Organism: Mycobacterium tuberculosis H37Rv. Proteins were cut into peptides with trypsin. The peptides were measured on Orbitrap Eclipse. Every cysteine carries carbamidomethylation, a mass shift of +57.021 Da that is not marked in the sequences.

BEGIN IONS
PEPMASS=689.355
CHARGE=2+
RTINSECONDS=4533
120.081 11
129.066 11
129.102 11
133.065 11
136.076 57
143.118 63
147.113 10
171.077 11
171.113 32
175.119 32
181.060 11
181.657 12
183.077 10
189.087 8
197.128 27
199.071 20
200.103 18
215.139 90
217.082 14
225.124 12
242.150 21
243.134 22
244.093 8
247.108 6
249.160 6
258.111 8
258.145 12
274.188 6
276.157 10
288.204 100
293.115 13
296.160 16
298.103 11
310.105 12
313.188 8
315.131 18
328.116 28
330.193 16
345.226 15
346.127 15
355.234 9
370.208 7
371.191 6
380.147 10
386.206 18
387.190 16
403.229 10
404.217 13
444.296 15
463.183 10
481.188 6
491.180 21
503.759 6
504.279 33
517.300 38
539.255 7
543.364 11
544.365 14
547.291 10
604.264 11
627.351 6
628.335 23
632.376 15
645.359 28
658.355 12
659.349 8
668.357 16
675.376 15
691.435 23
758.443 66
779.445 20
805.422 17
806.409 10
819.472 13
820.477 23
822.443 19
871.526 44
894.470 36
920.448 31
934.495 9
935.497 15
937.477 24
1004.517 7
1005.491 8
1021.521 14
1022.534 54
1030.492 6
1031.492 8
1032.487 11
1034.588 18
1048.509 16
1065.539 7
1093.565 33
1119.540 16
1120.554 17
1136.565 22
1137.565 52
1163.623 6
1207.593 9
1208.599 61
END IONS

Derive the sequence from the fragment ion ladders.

The precursor at m/z 689.355 with charge 2+ has a neutral mass of 1376.695 Da.

Start at 19.018 (water plus a proton) and follow the y series from the C-terminus:
y1 175.119: +156.101 = R
y2 274.188: +99.069 = V
y3 345.226: +71.038 = A
y4 444.296: +99.070 = V
y5 543.364: +99.068 = V
y7 819.472: +276.108 = a gap that fits E + F (order open)
y8 934.495: +115.023 = D
y9 1021.521: +87.026 = S
y10 1136.565: +115.044 = D
y11 1207.593: +71.028 = A
Subtract the last y ion from the whole peptide (MH+): 170.11 = a gap that fits A + V, or G + L/I (order open)

Reading from the N-terminal end, the b series starts at a proton (1.007):
b2 171.113: +170.106 = a gap that fits A + V, or G + L/I (order open)
b3 242.150: +71.037 = A

Result: <170.106>ADSD<276.108>VVAVR, incomplete where a mass is shown.

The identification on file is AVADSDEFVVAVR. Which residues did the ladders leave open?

AV accounts for the 170.106 gap (calc. 170.106).
EF accounts for the 276.108 gap (calc. 276.111).
The whole peptide comes to 1376.694 Da, against 1376.695 measured.

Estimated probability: 99%
Assignments:
  120.08 Imm-F
  143.12 a2
  171.11 b2
  175.12 y1
  242.15 b3
  274.19 y2
  345.23 y3
  444.30 y4
  543.36 y5
  819.47 y7
  934.50 y8
  1004.52 y9-NH3
  1021.52 y9
  1119.54 y10-NH3
  1136.57 y10
  1207.59 y11